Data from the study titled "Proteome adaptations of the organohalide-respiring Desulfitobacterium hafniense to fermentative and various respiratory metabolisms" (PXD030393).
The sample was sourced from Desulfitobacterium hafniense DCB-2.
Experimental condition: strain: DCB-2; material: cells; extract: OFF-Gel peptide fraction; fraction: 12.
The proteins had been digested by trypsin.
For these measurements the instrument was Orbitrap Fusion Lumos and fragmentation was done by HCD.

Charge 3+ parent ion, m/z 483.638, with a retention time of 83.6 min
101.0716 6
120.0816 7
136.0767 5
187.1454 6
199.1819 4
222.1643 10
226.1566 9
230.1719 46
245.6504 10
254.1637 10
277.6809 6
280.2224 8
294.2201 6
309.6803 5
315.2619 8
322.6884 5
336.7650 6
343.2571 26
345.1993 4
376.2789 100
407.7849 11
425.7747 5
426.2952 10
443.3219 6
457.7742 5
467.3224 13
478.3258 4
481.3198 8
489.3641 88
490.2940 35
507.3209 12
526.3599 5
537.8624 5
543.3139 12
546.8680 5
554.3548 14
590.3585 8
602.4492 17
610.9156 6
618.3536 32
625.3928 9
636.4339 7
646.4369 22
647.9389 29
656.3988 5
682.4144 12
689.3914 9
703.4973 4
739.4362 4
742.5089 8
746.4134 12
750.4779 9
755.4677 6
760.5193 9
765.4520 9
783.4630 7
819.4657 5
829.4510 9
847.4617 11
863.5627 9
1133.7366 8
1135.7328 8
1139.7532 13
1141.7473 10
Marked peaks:
- 376.2789: y1 +K[TMT6plex]
- 489.3641: y2 +I
- 602.4492: y3 +L
- 703.4973: y4 +T
- 760.5193: y5 +G
- 343.2571: b1 +[TMT6plex]-L
- 490.2940: b2 +M[Oxidation]
- 618.3536: b3 +Q
- 689.3914: b4 +A
- 746.4134: b5 +G
- 847.4617: b6 +T
- 742.5089: y5-H2O
- 426.2952: b2-CH4SO
- 554.3548: b3-CH4SO
- 625.3928: b4-CH4SO
- 682.4144: b5-CH4SO
- 783.4630: b6-CH4SO
- 829.4510: b6-H2O
- 315.2619: a1
- 590.3585: a3
- 819.4657: a6
- 101.0716: Imm-Q
- 230.1719: cleaved tag
Candidates:
#1 [TMT6plex]-LM[Oxidation]QAGTLIK[TMT6plex], very strong
Mods: a TMT 6/10/11-plex tag on the N-terminus, oxidation on M2 and a TMT 6/10/11-plex tag on K9
Calculated mass: 1447.8838 Da
Share of listed intensity explained: 59%
Bond coverage: 8 of 8
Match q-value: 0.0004
Source protein: Aconitate hydratase domain protein (Dhaf_1133, B8FZW9)
Protein positions: 428-436
Precursor neutral mass: 1447.892 Da
Residues the ladder does not order: none